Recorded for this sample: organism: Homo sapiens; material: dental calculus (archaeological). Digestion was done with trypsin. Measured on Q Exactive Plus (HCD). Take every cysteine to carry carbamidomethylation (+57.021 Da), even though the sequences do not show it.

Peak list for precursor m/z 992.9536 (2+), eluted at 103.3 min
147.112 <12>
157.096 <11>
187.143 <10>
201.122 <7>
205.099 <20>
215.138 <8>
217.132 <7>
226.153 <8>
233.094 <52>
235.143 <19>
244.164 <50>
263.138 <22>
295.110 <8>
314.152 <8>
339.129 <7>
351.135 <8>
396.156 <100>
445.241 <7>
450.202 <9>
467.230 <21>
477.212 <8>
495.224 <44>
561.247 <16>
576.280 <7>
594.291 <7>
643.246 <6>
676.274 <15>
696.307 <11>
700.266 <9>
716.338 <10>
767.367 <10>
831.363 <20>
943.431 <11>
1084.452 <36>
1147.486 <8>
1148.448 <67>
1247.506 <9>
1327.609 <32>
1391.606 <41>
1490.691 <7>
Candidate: TMYVVPFGM[+15.9949]GPLDSDDPK (prob. 99%)
Modified residues: oxidation on M9 | Theoretical neutral mass: 1983.8958 Da | Mass error: -1.6 ppm | Explained intensity: 67% | Cleavages seen: 10 of 17 | Order not fixed by the main ion series: T1-M2, P6-F7, G8-M9, G10-L12, S14-D16
Ions assigned: 147.112 = y1, 205.099 = a2, 226.153 = y2-H2O, 233.094 = b2, 235.143 = internal YV-CO, 244.164 = y2, 263.138 = internal YV, 295.110 = internal MY, 396.156 = b3, 467.230 = a4, 477.212 = b4-H2O, 495.224 = b4, 561.247 = y5, 576.280 = b5-H2O, 594.291 = b5, 676.274 = y6, 696.307 = y13++, 943.431 = y9, 1147.486 = y11, 1327.609 = y13-CH4SO, 1391.606 = y13